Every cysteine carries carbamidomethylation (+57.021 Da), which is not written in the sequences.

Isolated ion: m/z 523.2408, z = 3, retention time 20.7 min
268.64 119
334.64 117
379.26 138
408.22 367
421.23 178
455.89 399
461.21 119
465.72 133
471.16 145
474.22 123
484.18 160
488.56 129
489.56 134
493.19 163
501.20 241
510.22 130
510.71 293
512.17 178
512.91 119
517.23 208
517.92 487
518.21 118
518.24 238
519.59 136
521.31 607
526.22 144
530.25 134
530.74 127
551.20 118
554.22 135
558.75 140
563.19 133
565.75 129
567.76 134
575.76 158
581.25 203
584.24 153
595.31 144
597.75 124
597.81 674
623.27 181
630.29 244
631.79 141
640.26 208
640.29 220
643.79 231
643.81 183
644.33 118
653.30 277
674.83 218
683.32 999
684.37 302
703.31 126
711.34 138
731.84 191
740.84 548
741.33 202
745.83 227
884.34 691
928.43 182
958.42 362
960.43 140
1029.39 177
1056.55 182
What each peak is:
y3 408.22
y11³⁺ 455.89
a5 484.18
b5 512.17
precursor-H2O³⁺ 517.23
y4 521.31
b6 640.26
y11²⁺ 683.32
y5 684.37
y12-H2O²⁺ 731.84
y12²⁺ 740.84
b8 884.34
y7 928.43
b9-H2O 1029.39
y8 1056.55
Peptide: SN[Deamidated]GDHKDEYLFNK [0.99]
Modified residues: deamidation on N2
Elemental formula: C68H98N18O25
Calculated monoisotopic mass: 1566.6951 Da
Measured neutral mass: 1566.701 Da
Order not shown by the fragments: G3-H5, D7-E8, F11-K13

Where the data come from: Sample origin: Adineta vaga. The peptides come from proteins digested with trypsin. Analysis was carried out on timsTOF Pro.